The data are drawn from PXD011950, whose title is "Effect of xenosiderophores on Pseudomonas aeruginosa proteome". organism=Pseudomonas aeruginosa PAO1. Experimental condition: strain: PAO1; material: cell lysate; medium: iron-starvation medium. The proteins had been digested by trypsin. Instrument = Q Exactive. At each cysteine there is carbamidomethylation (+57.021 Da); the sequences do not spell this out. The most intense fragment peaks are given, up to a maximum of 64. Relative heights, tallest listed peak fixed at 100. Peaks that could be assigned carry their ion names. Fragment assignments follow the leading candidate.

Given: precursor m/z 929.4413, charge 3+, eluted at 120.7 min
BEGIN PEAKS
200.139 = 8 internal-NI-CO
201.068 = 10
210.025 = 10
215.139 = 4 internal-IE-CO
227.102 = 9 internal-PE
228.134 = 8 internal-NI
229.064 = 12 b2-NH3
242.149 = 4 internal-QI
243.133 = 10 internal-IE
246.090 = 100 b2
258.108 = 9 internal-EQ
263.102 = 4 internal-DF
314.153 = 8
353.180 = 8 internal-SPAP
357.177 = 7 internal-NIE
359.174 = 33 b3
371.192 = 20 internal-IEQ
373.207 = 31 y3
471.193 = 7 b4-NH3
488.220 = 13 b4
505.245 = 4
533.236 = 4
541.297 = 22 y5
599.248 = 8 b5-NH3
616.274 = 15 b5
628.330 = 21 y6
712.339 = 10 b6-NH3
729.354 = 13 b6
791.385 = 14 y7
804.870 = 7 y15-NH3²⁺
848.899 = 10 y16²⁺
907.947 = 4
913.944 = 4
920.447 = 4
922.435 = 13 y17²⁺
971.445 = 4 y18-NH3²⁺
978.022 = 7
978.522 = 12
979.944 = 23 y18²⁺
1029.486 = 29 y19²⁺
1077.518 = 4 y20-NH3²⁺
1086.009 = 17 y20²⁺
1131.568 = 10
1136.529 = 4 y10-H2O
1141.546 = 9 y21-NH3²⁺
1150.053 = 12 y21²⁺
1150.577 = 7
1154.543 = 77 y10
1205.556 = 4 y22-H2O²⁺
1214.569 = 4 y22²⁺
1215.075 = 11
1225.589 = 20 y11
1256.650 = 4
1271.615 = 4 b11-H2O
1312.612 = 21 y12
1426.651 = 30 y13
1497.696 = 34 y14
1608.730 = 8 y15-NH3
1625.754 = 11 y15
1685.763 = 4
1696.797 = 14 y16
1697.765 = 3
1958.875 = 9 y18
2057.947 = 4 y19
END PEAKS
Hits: {"MNIEQIVDFAQANSAPEHYSPAPEK": "99%"}
Mods: none
Molecular formula: C122H184N32O41S
Bonds covered: 18 of 24
From protein: (S)-ureidoglycine aminohydrolase cupin domain-containing protein (PA5314, Q9HTP0)
Protein positions: 1-25
Precursor neutral mass: 2785.302 Da